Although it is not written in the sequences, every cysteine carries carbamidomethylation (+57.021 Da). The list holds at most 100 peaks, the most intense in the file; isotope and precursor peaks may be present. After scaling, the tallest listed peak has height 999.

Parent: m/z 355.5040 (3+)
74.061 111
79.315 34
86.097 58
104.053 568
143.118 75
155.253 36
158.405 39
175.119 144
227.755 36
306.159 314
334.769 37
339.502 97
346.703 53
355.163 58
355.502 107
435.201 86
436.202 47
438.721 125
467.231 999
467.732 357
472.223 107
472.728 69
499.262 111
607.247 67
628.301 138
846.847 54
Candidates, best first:
1. MGLRGDEMR	near certain
Modifications: none | Elemental formula: C41H73N15O14S2 | Calculated monoisotopic mass: 1063.4903 Da | Error: -0.1 ppm | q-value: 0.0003 | Residues whose order the peaks leave open: L3-R4, G5-D6
Assignments: 467.23 y8++, 104.05 imm M, 467.73 y8++ M+1, 306.16 y2+, 175.12 y1+, 438.72 y7++, 355.50 p+++, 435.20 y3+, 607.25 y5+, 86.10 imm L/I, 436.20 y3+ M+1

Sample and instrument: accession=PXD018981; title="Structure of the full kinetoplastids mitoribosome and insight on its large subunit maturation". Species listed for the study: Leishmania tarentolae and Trypanosoma cruzi cruzi. Protease: trypsin. Instrument for these spectra: Q Exactive.